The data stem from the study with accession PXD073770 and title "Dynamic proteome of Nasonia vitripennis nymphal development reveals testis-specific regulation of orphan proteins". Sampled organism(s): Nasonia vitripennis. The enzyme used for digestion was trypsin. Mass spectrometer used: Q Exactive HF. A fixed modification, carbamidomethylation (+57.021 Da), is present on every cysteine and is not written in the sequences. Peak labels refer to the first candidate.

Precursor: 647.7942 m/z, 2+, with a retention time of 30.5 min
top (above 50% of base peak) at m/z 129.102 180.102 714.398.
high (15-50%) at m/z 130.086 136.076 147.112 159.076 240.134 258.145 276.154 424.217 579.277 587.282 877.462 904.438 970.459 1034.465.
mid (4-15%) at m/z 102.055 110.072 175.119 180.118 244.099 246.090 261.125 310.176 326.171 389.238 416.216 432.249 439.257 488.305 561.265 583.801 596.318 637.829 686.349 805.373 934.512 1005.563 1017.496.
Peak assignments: y_1-H2O (129.102); y_1 (147.112); y_8 (1034.465); y_8-CH4SO (970.459); immonium Y (136.076); y_1-NH3 (130.086); y_3 (424.217); y_4 (587.282); y_2 (310.176); b_2 (261.125); y_5 (686.349)
Top hit: LM(ox)SNM(ox)VYNYK
Confidence: very high
Backbone bonds with an ion: 6 of 9 | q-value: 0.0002 | Protein match: proteasome endopeptidase complex (A0A7M7T7S8) | Protein positions: 154-163 | Order not shown by the fragments: L1-M2, S3-M5
Likely co-fragmented peptide: TGEKYPEVLEK, 2+, precursor 646.84. Ions: b_2 (159.076); y_2 (276.154); y_3 (389.238); b_4 (416.216); y_4 (488.305); b_5 (579.277); y_6 (714.398); b_7 (805.373); y_7 (877.462); b_8 (904.438); y_8 (1005.563)